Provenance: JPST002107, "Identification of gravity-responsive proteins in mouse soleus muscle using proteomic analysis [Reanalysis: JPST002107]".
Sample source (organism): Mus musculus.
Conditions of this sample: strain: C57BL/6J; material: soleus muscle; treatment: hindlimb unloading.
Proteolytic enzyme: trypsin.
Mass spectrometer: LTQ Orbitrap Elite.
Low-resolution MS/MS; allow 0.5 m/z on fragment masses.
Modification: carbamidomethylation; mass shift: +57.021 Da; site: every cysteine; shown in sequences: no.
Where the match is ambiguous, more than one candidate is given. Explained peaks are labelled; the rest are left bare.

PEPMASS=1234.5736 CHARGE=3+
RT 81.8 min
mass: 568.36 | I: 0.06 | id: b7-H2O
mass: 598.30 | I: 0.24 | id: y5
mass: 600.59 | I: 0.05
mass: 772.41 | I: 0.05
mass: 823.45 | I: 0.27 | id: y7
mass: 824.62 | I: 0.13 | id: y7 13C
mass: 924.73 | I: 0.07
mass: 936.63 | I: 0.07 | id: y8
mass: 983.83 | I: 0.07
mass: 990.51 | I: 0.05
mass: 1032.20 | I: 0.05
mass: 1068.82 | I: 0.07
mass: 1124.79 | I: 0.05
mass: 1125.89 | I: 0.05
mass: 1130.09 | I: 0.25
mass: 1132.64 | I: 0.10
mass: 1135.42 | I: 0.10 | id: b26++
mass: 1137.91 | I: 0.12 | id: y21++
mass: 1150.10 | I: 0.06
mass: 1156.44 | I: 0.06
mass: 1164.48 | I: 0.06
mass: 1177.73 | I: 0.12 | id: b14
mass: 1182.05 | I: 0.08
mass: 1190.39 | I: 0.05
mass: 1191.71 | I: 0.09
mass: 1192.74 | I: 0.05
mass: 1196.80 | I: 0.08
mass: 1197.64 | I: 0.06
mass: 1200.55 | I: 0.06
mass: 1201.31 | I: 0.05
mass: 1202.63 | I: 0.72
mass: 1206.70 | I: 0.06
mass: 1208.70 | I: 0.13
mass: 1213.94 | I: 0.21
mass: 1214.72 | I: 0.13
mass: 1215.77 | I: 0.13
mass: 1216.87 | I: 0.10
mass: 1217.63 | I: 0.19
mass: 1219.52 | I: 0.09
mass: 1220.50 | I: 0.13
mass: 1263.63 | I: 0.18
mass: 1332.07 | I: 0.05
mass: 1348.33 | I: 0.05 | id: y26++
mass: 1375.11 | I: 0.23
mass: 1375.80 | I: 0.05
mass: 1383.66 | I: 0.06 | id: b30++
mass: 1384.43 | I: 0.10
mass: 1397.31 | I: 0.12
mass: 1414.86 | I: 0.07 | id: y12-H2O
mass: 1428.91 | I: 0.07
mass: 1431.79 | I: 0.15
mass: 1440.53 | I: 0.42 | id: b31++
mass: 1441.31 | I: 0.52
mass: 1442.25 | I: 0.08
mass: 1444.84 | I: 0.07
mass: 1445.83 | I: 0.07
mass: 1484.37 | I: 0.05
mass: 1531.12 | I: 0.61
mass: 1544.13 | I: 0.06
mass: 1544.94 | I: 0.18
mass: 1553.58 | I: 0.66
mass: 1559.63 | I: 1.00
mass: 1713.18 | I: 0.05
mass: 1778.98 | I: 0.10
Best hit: TGDSGPAGPP(ox)GPP(ox)GPPGPP(ox)GP(ox)PSGGYDFSFLPQPPQEK - 0.20 or TGDSGPAGP(ox)PGPP(ox)GPP(ox)GPP(ox)GPPSGGYDFSFLPQPPQEK - 0.10
These differ only in where the modification sits.